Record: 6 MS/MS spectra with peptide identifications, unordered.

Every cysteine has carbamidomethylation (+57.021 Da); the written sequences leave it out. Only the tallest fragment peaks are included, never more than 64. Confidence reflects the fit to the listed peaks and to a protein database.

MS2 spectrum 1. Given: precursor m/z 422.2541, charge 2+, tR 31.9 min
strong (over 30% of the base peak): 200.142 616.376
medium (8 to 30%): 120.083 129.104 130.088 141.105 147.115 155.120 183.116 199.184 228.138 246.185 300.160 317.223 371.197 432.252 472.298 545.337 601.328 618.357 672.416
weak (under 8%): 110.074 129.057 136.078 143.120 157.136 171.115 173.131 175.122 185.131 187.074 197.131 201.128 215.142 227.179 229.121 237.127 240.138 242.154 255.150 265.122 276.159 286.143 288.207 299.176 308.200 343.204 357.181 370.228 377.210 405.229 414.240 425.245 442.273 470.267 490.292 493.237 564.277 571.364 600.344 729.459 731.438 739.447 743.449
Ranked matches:
#1 NIALDAVK (confidence 99%)
PTMs: none
Precursor mass error: +8.9 ppm
Cleavages seen: 7 of 7
Species: Homo sapiens
Assigned peaks: 147.115 -> y1 | 246.185 -> y2 | 317.223 -> y3 | 432.252 -> y4 | 545.337 -> y5 | 616.376 -> y6 | 729.459 -> y7 | 228.138 -> b2 | 299.176 -> b3 | 129.104 -> y1-H2O | 130.088 -> y1-NH3 | 414.240 -> y4-H2O | 200.142 -> a2 | 143.120 -> int AV-CO | 157.136 -> int IA-CO | 171.115 -> int AV | 185.131 -> int IA | 187.074 -> int DA | 201.128 -> int LD-CO | 229.121 -> int LD | 286.143 -> int DAV | 300.160 -> int ALD | 371.197 -> int ALDA

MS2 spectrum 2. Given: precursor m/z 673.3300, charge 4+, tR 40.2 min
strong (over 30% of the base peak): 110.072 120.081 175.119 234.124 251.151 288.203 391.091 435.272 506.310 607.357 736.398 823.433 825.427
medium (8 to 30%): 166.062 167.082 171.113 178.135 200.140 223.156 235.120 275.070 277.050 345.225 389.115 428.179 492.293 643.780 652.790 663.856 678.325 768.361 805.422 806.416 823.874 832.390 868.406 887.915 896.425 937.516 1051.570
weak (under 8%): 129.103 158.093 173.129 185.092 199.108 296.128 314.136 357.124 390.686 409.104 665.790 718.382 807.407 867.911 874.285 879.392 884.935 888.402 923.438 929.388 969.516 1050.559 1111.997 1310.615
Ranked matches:
#1 [Carbamyl]-LDEDMHQKIAREMNLSETAFIR (confidence 90%)
PTMs: carbamylation on the N-terminus
Precursor mass error: -1.6 ppm
Cleavages seen: 8 of 21
Species: Homo sapiens
Assigned peaks: 175.119 -> y1 | 288.203 -> y2 | 435.272 -> y3 | 506.310 -> y4 | 607.357 -> y5 | 736.398 -> y6 | 823.433 -> y7 | 1050.559 -> y9 | 158.093 -> y1-NH3 | 805.422 -> y7-H2O | 129.103 -> a1 | 110.072 -> Imm-H | 120.081 -> Imm-F

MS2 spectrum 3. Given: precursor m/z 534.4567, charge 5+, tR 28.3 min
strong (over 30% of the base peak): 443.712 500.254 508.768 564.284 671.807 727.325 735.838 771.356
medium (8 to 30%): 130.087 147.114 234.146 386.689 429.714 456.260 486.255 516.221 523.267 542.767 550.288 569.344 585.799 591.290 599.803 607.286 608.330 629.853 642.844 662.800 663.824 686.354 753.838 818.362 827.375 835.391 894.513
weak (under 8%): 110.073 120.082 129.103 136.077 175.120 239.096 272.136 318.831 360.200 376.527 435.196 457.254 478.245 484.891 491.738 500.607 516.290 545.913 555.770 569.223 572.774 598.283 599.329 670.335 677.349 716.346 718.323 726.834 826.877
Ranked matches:
#1 RDRDTQNLQAQEEEREFYNAR (confidence 99%)
PTMs: none
Precursor mass error: +3.2 ppm
Cleavages seen: 14 of 20
Species: Homo sapiens
Assigned peaks: 175.120 -> y1 | 360.200 -> y3 | 523.267 -> y4 | 670.335 -> y5 | 478.245 -> y7(2+) | 542.767 -> y8(2+) | 607.286 -> y9(2+) | 671.807 -> y10(2+) | 735.838 -> y11(2+) | 771.356 -> y12(2+) | 835.391 -> y13(2+) | 272.136 -> b2 | 386.689 -> b6(2+) | 443.712 -> b7(2+) | 500.254 -> b8(2+) | 564.284 -> b9(2+) | 376.527 -> b9(3+) | 599.803 -> b10(2+) | 663.824 -> b11(2+) | 598.283 -> y9-H2O(2+) | 662.800 -> y10-H2O(2+) | 726.834 -> y11-H2O(2+) | 727.325 -> y11-NH3(2+) | 826.877 -> y13-NH3(2+) | 435.196 -> b7-NH3(2+) | 491.738 -> b8-NH3(2+) | 555.770 -> b9-NH3(2+) | 591.290 -> b10-NH3(2+) | 120.082 -> Imm-F | 136.077 -> Imm-Y

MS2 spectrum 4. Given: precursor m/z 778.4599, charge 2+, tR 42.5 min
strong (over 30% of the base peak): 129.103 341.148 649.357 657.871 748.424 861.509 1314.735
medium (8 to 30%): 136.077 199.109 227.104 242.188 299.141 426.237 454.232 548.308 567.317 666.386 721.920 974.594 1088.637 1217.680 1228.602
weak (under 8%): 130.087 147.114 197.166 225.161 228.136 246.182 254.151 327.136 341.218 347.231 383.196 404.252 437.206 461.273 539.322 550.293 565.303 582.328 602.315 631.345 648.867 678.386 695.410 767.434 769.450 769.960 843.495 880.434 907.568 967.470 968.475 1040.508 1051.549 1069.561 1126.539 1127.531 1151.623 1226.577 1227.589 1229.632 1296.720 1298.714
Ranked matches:
#1 LKPENILVTSGGTVK (confidence 99%)
PTMs: none
Precursor mass error: +4.6 ppm
Cleavages seen: 14 of 14
Species: Homo sapiens
Assigned peaks: 147.114 -> y1 | 246.182 -> y2 | 347.231 -> y3 | 404.252 -> y4 | 461.273 -> y5 | 548.308 -> y6 | 649.357 -> y7 | 748.424 -> y8 | 861.509 -> y9 | 974.594 -> y10 | 1088.637 -> y11 | 1217.680 -> y12 | 1314.735 -> y13 | 657.871 -> y13(2+) | 721.920 -> y14(2+) | 242.188 -> b2 | 582.328 -> b5 | 695.410 -> b6 | 907.568 -> b8 | 129.103 -> y1-H2O | 130.087 -> y1-NH3 | 631.345 -> y7-H2O | 843.495 -> y9-H2O | 1296.720 -> y13-H2O | 648.867 -> y13-H2O(2+) | 225.161 -> b2-NH3 | 565.303 -> b5-NH3 | 678.386 -> b6-NH3 | 539.322 -> b10-H2O(2+) | 769.450 -> p-H2O(2+) | 199.109 -> int PE-CO | 227.104 -> int PE | 228.136 -> int NI | 341.148 -> int PEN | 341.218 -> int NIL | 454.232 -> int PENI | 567.317 -> int PENIL | 666.386 -> int PENILV

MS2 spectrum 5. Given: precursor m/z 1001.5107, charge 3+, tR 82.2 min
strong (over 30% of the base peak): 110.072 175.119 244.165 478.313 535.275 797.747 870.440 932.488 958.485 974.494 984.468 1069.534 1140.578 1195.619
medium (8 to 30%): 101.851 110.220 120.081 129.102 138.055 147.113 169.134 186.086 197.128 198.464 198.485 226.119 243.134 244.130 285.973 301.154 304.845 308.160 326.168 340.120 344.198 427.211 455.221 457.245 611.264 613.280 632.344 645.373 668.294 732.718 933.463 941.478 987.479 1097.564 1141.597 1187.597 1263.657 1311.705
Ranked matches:
#1 [Gln->pyro-Glu]-QTLEGTPVFVHAGPFANIAHGNSSIIADR (confidence 90%)
PTMs: cyclisation to pyroglutamate on the N-terminus
Precursor mass error: +1.9 ppm
Cleavages seen: 10 of 28
Species: Homo sapiens
Assigned peaks: 175.119 -> y1 | 932.488 -> y9 | 1069.534 -> y10 | 535.275 -> y10(2+) | 1140.578 -> y11 | 870.440 -> y17(2+) | 974.494 -> y19(2+) | 1097.564 -> y21(2+) | 1195.619 -> y23(2+) | 326.168 -> b3 | 455.221 -> b4 | 613.280 -> b6 | 1263.657 -> b12 | 457.245 -> y4-NH3 | 308.160 -> b3-H2O | 958.485 -> b19-H2O(2+) | 169.134 -> int PV-CO | 186.086 -> int AN | 197.128 -> int PV | 226.119 -> int AGP | 243.134 -> int LE | 344.198 -> int PVF | 110.072 -> Imm-H | 120.081 -> Imm-F

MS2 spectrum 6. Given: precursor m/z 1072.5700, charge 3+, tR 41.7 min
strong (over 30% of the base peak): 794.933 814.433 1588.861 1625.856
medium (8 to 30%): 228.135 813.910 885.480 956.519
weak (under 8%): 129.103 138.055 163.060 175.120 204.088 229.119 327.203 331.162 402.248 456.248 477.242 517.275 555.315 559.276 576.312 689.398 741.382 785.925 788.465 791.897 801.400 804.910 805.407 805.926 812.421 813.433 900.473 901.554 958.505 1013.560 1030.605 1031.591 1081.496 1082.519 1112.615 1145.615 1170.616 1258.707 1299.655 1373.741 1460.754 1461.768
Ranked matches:
#1 M[Oxidation]KPVQKVLEDSDLKKSDIDEIVLVGGSTR (confidence 90%)
PTMs: oxidation on M1
Precursor mass error: -7.4 ppm
Cleavages seen: 12 of 28
Species: Homo sapiens
Assigned peaks: 175.120 -> y1 | 477.242 -> y5 | 576.312 -> y6 | 689.398 -> y7 | 788.465 -> y8 | 901.554 -> y9 | 1030.605 -> y10 | 1145.615 -> y11 | 1258.707 -> y12 | 1373.741 -> y13 | 1460.754 -> y14 | 1588.861 -> y15 | 794.933 -> y15(2+) | 814.433 -> b14(2+) | 559.276 -> y6-NH3 | 1013.560 -> y10-NH3 | 785.925 -> y15-H2O(2+) | 741.382 -> b13-H2O(2+) | 805.926 -> b14-NH3(2+) | 1461.768 -> b27-H2O(2+) | 228.135 -> int VQ | 229.119 -> int DL | 327.203 -> int LVGG | 331.162 -> int KSD

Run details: Sample origin: Homo sapiens. Spectra were acquired by HCD fragmentation.